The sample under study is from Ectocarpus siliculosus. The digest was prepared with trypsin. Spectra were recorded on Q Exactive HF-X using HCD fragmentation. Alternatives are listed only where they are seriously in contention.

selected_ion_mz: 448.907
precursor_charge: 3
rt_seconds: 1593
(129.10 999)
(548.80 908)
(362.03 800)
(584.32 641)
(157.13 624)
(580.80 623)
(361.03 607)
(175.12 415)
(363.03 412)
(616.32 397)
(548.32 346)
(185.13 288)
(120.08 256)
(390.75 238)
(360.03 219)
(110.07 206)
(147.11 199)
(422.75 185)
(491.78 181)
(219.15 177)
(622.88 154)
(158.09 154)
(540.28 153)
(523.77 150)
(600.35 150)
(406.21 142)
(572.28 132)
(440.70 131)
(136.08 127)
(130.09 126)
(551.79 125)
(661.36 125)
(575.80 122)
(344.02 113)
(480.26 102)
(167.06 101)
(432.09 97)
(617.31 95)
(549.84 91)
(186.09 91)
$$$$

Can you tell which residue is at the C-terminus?
Arginine (R).

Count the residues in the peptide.
Peptide length = 12 residues.

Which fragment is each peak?
175.12 y1
422.75 y7++
480.26 y8++
523.77 y9++
580.80 y10++
616.32 y11++
185.13 b2
158.09 y1-NH3
390.75 y7-CH4SO++
491.78 y9-CH4SO++
548.80 y10-CH4SO++
572.28 y10-NH3++
584.32 y11-CH4SO++
157.13 a2

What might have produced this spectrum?
LANSDVM(ox)GRPIR
P(correct): 0.99

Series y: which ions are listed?
y1, y7, y8, y9, y10 and y11.

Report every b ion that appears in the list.
b2.

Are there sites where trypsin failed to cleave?
Count: 0.

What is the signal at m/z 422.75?
The identity of the m/z 422.75 peak is y7++: the last 7 residues (VMGRPIR), charge 2+.